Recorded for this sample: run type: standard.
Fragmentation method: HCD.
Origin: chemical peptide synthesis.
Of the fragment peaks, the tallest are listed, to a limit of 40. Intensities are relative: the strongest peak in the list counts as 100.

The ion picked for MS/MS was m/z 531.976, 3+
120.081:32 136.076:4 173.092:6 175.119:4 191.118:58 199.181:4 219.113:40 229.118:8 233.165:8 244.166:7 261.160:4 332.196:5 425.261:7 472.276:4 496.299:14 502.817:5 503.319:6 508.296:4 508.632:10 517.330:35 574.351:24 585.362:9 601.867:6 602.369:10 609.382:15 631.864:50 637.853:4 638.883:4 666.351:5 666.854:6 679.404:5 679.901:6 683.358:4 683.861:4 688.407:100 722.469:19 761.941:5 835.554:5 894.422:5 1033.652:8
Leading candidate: AFLDNPTIILAHIR [0.99]
Modified residues: none
Elemental formula: C74H120N20O19
Monoisotopic mass: 1592.9039 Da
Cleavages seen: 11 of 13
Precursor neutral mass: 1592.906 Da
Order taken from the database: P6-T7, H12-I13
Matched peaks:
120.081  Imm-F
175.119  y1
191.118  a2
219.113  b2
229.118  LD internal
233.165  FL-28 internal
261.160  FL internal
332.196  b3
425.261  y3
496.299  y4
508.296  y13^3
517.330  y9^2
574.351  y10^2
609.382  y5
631.864  y11^2
679.404  y12-18^2
679.901  y12-18^2 iso1
688.407  y12^2
722.469  y6
761.941  y13^2
835.554  y7
1033.652  y9